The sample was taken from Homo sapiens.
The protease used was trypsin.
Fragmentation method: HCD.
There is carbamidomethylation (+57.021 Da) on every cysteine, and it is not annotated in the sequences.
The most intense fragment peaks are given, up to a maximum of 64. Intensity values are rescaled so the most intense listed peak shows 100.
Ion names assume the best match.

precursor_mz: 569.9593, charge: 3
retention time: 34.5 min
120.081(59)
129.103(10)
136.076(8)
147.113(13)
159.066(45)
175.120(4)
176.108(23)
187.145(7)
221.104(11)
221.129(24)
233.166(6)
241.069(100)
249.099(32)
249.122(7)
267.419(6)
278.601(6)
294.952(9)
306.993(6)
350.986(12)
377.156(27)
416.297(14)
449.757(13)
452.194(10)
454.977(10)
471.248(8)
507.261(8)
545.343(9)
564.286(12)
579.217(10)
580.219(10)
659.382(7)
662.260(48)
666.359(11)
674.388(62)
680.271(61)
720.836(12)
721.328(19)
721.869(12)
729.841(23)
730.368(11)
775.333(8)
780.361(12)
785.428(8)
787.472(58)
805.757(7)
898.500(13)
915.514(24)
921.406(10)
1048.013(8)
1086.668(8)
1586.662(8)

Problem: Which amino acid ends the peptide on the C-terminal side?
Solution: K, that is, lysine.

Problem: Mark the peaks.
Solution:
y1 +K	147.113
y3 +LR	416.297
y4 +E	545.343
y5 +E	674.388
y6 +L	787.472
y7 +Q	915.514
y11 2+	666.359
b2 +(-17.03)-QH	249.099
b3 +Q	377.156
b5 +SD	579.217
b6 +T	680.271
b8 +LQ	921.406
y1-H2O	129.103
y7-NH3	898.500
y7-NH3 2+	449.757
y12-NH3 2+	721.869
b6-H2O	662.260
b7-H2O	775.333
b8-H2O 2+	452.194
a2	221.104
precursor-NH3 3+	564.286

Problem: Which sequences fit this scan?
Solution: (-17.03)-QHQSDTLQLEELRK (firm, 99%)

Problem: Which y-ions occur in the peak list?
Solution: y1, y3, y4, y5, y6, y7 and y11.